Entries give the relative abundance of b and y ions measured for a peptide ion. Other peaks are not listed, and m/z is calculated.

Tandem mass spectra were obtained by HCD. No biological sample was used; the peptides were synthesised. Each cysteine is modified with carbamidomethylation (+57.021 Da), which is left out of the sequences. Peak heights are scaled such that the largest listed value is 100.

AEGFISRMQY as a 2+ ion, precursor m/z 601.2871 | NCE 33
182.081  14 y1
201.087  59 b2
258.108  39 b3
310.140  4 y2
405.177  9 b4
441.180  2 y3
597.281  11 y4
684.313  93 y5
761.394  9 b7
797.397  94 y6
892.435  6 b8
944.466  17 y7
1001.487  100 y8
1020.493  7 b9
1130.530  1 y9

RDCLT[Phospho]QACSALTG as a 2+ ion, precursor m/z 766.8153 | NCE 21
177.087  38 y2
290.171  19 y3
448.240  10 y5
463.184  7 b7(2+)
543.199  10 b8(2+)
545.250  8 b4
586.715  16 b9(2+)
608.271  7 y6
622.233  88 b10(2+)
678.775  68 b11(2+)
729.299  100 b12(2+)
854.323  11 b6
925.360  14 b7
1085.390  9 b8
1243.460  45 b10
1356.544  31 b11

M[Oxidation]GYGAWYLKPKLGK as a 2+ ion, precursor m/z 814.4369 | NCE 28
204.134  12 y2
205.064  12 b2
317.218  12 y3
368.127  38 b3
425.149  12 b4
496.186  25 b5
542.366  100 y5
630.877  12 y11(2+)
670.461  38 y6
712.408  25 y12(2+)
783.545  25 y7
845.329  12 b7
946.608  38 y8
958.413  12 b8
1086.508  25 b9
1132.688  62 y9
1203.725  12 y10
1260.746  38 y11

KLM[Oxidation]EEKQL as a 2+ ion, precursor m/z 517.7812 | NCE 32
132.102  14 y1
242.186  11 b2
260.160  22 y2
388.205  11 b6(2+)
388.255  15 y3
389.222  9 b3
452.234  57 b7(2+)
646.341  8 y5
647.307  49 b5
775.402  100 b6
793.376  32 y6
906.460  14 y7

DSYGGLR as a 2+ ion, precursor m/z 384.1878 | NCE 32
175.119  14 y1
203.066  8 b2
283.158  2 y5(2+)
288.203  2 y2
345.224  12 y3
402.246  100 y4
565.309  50 y5
652.341  4 y6

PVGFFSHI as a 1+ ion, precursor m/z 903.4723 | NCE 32
197.128  37 b2
254.150  30 b3
269.161  100 y2
356.193  61 y3
401.218  48 b4
503.261  28 y4
548.287  38 b5
635.319  22 b6
707.351  44 y6
772.378  68 b7
806.420  14 y7

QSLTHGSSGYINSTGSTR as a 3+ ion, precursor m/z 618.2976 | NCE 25
175.119  2 y1
216.098  4 b2
276.167  2 y2
304.654  3 y6(2+)
361.675  7 y7(2+)
363.199  4 y3
418.217  8 y8(2+)
420.220  37 y4
428.201  4 b9(2+)
509.733  21 b10(2+)
521.268  34 y5
566.275  9 b11(2+)
567.289  3 b5
608.300  52 y6
615.291  4 y12(2+)
623.297  9 b12(2+)
624.310  3 b6
666.813  5 b13(2+)
711.342  1 b7
712.332  2 y14(2+)
722.343  100 y7
762.856  2 y15(2+)
798.374  1 b8
819.398  7 y16(2+)
835.427  16 y8
855.396  10 b9
862.914  6 y17(2+)
998.490  1 y9
1018.459  41 b10
1131.543  12 b11
1142.544  1 y11
1229.576  2 y12
1245.586  1 b12

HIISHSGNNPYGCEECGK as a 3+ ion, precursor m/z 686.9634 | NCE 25
204.134  10 y2
251.150  43 b2
294.666  10 b5(2+)
364.165  14 y3
423.714  24 b8(2+)
480.736  100 b9(2+)
493.208  5 y4
529.262  29 b10(2+)
550.213  62 y9(2+)
588.325  10 b5
607.234  10 y10(2+)
610.794  24 b11(2+)
639.305  5 b12(2+)
719.320  5 b13(2+)
736.282  5 y13(2+)
782.281  14 y6
804.812  10 y14(2+)
839.302  57 y7
846.422  14 b8
904.870  57 y16(2+)
960.465  29 b9
961.412  19 y17(2+)
1002.366  14 y8
1099.418  52 y9
1213.461  10 y10